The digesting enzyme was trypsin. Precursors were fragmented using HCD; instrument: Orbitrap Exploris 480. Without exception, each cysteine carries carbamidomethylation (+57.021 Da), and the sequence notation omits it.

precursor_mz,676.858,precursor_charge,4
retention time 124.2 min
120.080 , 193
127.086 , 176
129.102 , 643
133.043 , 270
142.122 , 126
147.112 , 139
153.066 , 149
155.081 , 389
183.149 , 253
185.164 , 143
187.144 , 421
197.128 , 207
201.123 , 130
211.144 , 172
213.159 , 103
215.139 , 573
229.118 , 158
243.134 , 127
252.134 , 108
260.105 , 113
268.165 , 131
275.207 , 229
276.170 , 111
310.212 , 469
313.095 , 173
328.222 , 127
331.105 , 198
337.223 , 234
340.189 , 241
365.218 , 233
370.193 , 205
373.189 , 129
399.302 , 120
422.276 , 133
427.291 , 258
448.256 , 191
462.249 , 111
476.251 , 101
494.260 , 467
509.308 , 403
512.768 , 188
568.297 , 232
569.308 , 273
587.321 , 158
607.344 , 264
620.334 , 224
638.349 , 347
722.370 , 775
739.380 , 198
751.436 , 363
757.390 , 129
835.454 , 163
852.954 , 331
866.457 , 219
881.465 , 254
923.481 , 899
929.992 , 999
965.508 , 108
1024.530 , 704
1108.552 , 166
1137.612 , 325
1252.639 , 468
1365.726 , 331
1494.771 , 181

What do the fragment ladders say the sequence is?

Given a precursor m/z of 676.858 and a charge of 4+, the neutral mass equals 2703.403 Da.

From the C-terminus, the y series, with water plus one proton (19.018) as its origin:
y1 147.112: +128.094 = K
y2 275.207: +128.095 = K
y3 422.276: +147.069 = F
y4 509.308: +87.032 = S
y5 638.349: +129.041 = E
y6 751.436: +113.087 = L/I
y7 866.457: +115.021 = D
y8 923.481: +57.024 = G
y9 1024.530: +101.049 = T
y10 1137.612: +113.082 = L/I
y11 1252.639: +115.027 = D
y12 1365.726: +113.087 = L/I
y13 1494.771: +129.045 = E
Last y ion to whole peptide (MH+): 1209.64 = residues not identified by this step

We read the b series from the N-terminus, starting from a proton (1.007):
b2 215.139: +214.132 = a gap that could be L/I + T
b3 328.222: +113.083 = L/I
b4 427.291: +99.069 = V
b5 587.321: +160.030 = C(+57.02)

Given the precursor mass, the b ion at 587.321 and the y ion at 1494.771 break bonds that are 623.33 apart: residues not identified by this step

Combined: [214.132]LVC[623.33]ELDLTGDLESFKK. These steps give only the mass of each gap. Read L as L or I.

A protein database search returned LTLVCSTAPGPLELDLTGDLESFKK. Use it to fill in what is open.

Gap 214.132 -> LT (214.132)
Gap 623.33 -> STAPGPL (623.328)
The whole peptide comes to 2703.404 Da, against 2703.403 measured.

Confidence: 99%
Annotated peaks: 120.08 imm. F; 127.09 internal PG-CO; 129.10 y_1-H2O; 133.04 imm. C(cam); 147.11 y_1; 155.08 internal PG; 183.15 internal PL-CO; 185.16 internal LV-CO; 187.14 a_2; 197.13 b_2-H2O; 201.12 internal LD-CO; 211.14 internal PL; 213.16 internal LV; 215.14 b_2; 229.12 internal LD; 243.13 internal LE; 252.13 internal PGP; 260.11 internal VC; 268.17 internal GPL; 275.21 y_2; 276.17 internal FK; 310.21 b_3-H2O; 328.22 b_3; 340.19 internal PLE; 365.22 internal PGPL; 373.19 internal LVC; 422.28 y_3; 427.29 b_4; 462.25 y_8²⁺; 494.26 internal PGPLE; 509.31 y_4; 512.77 y_9²⁺; 568.30 internal PLELD; 569.31 y_10²⁺; 587.32 b_5; 607.34 internal PGPLEL; 620.33 y_17³⁺; 638.35 y_5; 739.38 y_13-NH3²⁺; 751.44 y_6; 757.39 b_7-H2O; 852.95 y_15²⁺; 866.46 y_7; 881.47 y_16²⁺; 923.48 y_8; 929.99 y_17²⁺; 965.51 y_18²⁺; 1024.53 y_9; 1137.61 y_10; 1252.64 y_11; 1365.73 y_12; 1494.77 y_13